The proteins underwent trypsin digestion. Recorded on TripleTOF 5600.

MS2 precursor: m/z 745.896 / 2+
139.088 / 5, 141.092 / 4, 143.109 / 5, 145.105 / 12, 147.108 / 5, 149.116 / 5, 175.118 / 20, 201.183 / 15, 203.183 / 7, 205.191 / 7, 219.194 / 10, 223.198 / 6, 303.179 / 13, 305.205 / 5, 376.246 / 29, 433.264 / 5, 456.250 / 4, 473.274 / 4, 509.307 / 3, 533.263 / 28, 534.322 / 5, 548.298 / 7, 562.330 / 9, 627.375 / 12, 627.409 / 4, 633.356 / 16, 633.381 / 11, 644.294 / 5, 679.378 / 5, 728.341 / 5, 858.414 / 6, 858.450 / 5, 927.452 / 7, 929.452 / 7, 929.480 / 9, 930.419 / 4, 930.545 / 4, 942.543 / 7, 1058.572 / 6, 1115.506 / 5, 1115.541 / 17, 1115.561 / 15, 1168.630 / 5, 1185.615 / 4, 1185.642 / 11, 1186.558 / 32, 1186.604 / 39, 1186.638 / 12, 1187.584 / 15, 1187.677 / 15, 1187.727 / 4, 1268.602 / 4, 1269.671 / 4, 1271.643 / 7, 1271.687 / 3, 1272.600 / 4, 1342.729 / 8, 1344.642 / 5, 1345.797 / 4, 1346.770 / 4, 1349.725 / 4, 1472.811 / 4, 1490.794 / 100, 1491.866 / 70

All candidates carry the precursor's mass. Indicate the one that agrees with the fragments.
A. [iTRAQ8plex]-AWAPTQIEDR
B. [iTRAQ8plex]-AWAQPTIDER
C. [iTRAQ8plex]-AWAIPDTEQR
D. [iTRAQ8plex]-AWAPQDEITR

Answer: C, [iTRAQ8plex]-AWAIPDTEQR. Per candidate, the matched b and y ions number 6 for A, 6 for B, 8 for C and 6 for D.

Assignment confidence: 0.99
Matched peaks:
  376.246 b1
  533.263 y4
  175.118 y1
  1115.541 y9
  633.356 b3
  303.179 y2
  562.330 b2
  929.480 y8
  858.414 y7
  534.322 a2